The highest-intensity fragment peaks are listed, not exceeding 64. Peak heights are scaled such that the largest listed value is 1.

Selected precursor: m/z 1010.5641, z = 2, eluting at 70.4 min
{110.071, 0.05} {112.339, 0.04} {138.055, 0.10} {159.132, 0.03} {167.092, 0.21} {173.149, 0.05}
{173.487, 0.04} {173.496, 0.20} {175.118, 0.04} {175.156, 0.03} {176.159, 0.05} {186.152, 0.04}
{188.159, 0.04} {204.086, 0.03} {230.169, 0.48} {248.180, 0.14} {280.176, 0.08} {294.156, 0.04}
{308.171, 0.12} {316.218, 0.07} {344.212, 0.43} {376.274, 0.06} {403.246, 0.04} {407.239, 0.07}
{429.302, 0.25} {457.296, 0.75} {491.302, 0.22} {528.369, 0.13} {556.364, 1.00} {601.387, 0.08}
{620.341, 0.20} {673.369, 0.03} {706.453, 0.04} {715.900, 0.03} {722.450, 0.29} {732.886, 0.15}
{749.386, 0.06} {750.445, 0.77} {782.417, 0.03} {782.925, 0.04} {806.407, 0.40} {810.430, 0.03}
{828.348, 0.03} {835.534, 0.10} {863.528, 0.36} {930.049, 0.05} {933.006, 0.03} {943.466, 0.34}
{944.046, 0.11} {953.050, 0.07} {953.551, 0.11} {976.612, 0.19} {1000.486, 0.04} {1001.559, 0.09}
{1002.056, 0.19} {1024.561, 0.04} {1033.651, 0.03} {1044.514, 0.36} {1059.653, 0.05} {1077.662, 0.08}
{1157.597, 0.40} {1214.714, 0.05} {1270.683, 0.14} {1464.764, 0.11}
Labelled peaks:
ion	m/z
y(2)+ +K[TMT6plex]D	491.30
y(3)+ +E	620.34
y(4)+ +E	749.39
y(5)+ +G	806.41
y(6)+ +H	943.47
y(7)+ +T	1044.51
y(8)+ +I	1157.60
y(9)+ +I	1270.68
y(10)+ +H[Carbamidomethyl]	1464.76
y(10)++	732.89
y(11)++ +V	782.42
b(1)+ +[TMT6plex]-N	344.21
b(2)+ +L	457.30
b(3)+ +V	556.36
b(4)+ +H[Carbamidomethyl]	750.45
b(5)+ +I	863.53
b(6)+ +I	976.61
b(7)+ +T	1077.66
b(8)+ +H	1214.71
b(12)++	944.05
b(7)-H2O+	1059.65
a(1)+	316.22
a(2)+	429.30
a(3)+	528.37
a(4)+	722.45
a(5)+	835.53
p-H2O++	1001.56
p-NH3++	1002.06
int(H[Carbamidomethyl]I-CO)	280.18
int(VH[Carbamidomethyl])	294.16
int(H[Carbamidomethyl]I)	308.17
int(LVH[Carbamidomethyl])	407.24
int(GEEK[TMT6plex])	673.37
Imm-H	110.07
cleaved tag	230.17
y(11)++ isotope	782.93
Call: [TMT6plex]-NLVH[Carbamidomethyl]IITHGEEK[TMT6plex]D (90%)
Elemental formula: C83[13C]8H148N22[15N]2O27
Backbone bonds with an ion: 12 of 12
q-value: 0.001

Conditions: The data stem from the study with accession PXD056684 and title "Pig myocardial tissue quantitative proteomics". Origin (species): Sus scrofa domesticus. Experimental condition: strain: Large White; material: myocardial tissue. Protease: trypsin. The measurements used Orbitrap Fusion as the mass spectrometer and HCD for fragmentation.